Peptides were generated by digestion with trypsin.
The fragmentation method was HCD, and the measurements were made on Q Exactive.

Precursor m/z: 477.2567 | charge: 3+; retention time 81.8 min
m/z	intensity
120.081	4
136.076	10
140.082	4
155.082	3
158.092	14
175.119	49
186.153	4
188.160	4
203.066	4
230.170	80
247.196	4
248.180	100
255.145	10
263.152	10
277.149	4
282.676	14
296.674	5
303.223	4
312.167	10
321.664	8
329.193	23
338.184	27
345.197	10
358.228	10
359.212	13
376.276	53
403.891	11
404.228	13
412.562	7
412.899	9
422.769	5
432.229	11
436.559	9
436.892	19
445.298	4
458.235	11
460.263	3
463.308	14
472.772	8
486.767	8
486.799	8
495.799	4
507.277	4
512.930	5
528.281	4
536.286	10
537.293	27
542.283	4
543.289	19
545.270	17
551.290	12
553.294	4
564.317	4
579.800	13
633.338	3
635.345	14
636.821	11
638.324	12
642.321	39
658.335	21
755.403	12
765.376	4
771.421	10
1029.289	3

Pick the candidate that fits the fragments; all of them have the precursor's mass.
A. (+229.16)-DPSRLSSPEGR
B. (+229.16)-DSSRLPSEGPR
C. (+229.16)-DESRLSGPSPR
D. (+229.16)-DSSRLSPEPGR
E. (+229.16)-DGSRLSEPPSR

Choice B, (+229.16)-DSSRLPSEGPR. Matched ions (b and y): 6 for A, 14 for B, 5 for C, 12 for D and 4 for E.

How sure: 99%
Interpreted peaks:
158.092 y1-NH3
175.119 y1
230.170 cleaved tag
255.145 y2-NH3
312.167 y3-NH3
321.664 y6++
329.193 y3
338.184 b4++
345.197 b1
432.229 b2
458.235 y4
486.767 b7++
542.283 b8-H2O++
543.289 y10++
545.270 y5
551.290 b8++
579.800 b9++
642.321 y6
658.335 b4-NH3
755.403 y7
771.421 b5-NH3